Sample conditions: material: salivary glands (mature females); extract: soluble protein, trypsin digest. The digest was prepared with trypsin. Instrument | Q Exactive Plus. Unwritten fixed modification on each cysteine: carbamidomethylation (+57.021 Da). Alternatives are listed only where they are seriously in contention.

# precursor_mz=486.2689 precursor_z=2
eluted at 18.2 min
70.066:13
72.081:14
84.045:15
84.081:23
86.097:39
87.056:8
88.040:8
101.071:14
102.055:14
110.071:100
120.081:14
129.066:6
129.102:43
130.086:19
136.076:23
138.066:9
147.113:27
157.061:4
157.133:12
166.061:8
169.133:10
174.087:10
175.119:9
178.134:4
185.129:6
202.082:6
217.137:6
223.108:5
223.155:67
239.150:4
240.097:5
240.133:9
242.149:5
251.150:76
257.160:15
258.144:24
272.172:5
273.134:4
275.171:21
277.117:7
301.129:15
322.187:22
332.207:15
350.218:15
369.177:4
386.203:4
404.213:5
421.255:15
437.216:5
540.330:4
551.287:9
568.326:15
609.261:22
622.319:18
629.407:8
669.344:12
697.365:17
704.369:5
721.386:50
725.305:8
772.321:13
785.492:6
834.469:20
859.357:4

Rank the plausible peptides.
HLVAFEQK (99%)

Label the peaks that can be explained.
V immonium (72.081), E-H2O immonium (84.045), K-NH3 immonium (84.081), L/I immonium (86.097), Q immonium (101.071), E immonium (102.055), H immonium (110.071), F immonium (120.081), y1-H2O+ (129.102), y1-NH3+ (130.086), y1+ (147.113), a2+ (223.155), b2+ (251.150), y2-H2O+ (257.160), y2-NH3+ (258.144), y2+ (275.171), internal-FE (277.117), b3-H2O+ (332.207), b3+ (350.218), y3-H2O+ (386.203), y3+ (404.213), b4+ (421.255), a5+ (540.330), y4+ (551.287), b5+ (568.326), y5+ (622.319), b6+ (697.365), y6+ (721.386), y7+ (834.469)